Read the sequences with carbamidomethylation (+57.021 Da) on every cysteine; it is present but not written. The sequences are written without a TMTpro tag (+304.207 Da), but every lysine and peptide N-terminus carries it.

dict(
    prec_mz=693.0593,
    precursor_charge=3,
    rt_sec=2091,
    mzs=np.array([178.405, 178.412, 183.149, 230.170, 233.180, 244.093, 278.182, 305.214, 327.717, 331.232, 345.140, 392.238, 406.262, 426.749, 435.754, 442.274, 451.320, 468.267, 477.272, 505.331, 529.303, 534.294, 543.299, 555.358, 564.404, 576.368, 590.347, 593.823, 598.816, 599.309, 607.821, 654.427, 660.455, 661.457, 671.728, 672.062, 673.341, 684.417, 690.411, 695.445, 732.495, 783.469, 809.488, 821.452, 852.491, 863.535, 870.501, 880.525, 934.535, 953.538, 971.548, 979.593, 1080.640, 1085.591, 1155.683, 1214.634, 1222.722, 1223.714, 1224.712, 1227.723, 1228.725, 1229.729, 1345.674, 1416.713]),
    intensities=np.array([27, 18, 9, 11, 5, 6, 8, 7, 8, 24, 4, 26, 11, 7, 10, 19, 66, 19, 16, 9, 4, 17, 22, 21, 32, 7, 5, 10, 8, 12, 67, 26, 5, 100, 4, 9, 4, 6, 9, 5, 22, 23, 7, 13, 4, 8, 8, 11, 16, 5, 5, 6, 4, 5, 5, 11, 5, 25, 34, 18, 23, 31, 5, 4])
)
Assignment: HLVESTNEMAPLK - 0.99
Modified residues: only the fixed ones | Chemical formula: C79[13C]14H155N19[15N]4O27S | Calculated mass: 2076.1535 Da | Bond coverage: 12 of 12 | Protein match: UDP-glucose:glycoprotein glucosyltransferase 1 (UGGT1, Q9NYU2) | Measured neutral mass: 2076.156 Da | Order taken from the database: none
Ion assignments:
661.457: y(3)+
607.821: b(8)++
451.320: y(1)+
564.404: y(2)+
392.238: b(4)++
654.427: b(3)+
331.232: y(3)++
783.469: b(4)+
732.495: y(4)+
543.299: b(7)++
555.358: b(2)+
442.274: b(1)+
534.294: b(7)-H2O++
477.272: b(6)-H2O++
599.309: b(8)-NH3++
1214.634: b(8)+
435.754: b(5)++
863.535: y(5)+
870.501: b(5)+
327.717: b(3)++
598.816: b(8)-H2O++
278.182: b(2)++
305.214: intact tag
426.749: b(5)-H2O++
244.093: int NE
953.538: b(6)-H2O+
971.548: b(6)+
1345.674: b(9)+
1085.591: b(7)+
1416.713: b(10)+
673.341: b(9)++
852.491: b(5)-H2O+
345.140: int TNE

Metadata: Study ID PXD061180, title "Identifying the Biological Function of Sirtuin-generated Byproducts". Sample: Homo sapiens. Sample conditions: strain: HCT116; material: cell lysate; extract: soluble fraction after 48-58 °C heat gradient; multiplexed treatments: water control, O-acetyl-ADP-ribose, ADP-ribose, nicotinamide, NAD, AMP (1 mM each). The digest was prepared with trypsin. MS/MS on Orbitrap Fusion Lumos, fragmentation by HCD.